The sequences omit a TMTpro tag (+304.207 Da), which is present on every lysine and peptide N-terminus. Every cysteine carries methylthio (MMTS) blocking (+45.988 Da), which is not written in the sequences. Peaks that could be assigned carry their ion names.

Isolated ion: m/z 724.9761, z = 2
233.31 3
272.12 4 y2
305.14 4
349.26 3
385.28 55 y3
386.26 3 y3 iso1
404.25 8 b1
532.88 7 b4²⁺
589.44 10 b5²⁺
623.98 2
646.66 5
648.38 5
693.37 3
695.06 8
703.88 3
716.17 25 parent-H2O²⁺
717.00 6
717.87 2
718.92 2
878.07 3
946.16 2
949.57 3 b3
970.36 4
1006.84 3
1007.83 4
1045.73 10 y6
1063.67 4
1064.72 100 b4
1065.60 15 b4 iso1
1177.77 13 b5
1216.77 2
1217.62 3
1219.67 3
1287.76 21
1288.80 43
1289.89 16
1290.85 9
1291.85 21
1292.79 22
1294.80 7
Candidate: VLKDLPR
Assignment confidence: 95%
Other possibilities: none
Mods: only the fixed ones | Formula: C54[13C]14H119N13[15N]4O16 | Theoretical neutral mass: 1447.9372 Da | Error: +0.3 ppm | Matched intensity: 54% | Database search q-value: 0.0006 | Protein: Pyruvate carboxylase, mitochondrial (PC, P11498) | Precursor neutral mass: 1447.938 Da

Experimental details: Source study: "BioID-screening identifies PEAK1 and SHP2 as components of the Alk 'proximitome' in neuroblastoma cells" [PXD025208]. Taxonomy: Homo sapiens. The sample: strain: neuroblastoma cell line expressing inducible ALK-BirA*; material: cells; extract: streptavidin pull-down of biotinylated proteins. Protease used: trypsin. Acquired on Orbitrap Fusion Lumos with CID. Fragment tolerance: 0.5 m/z.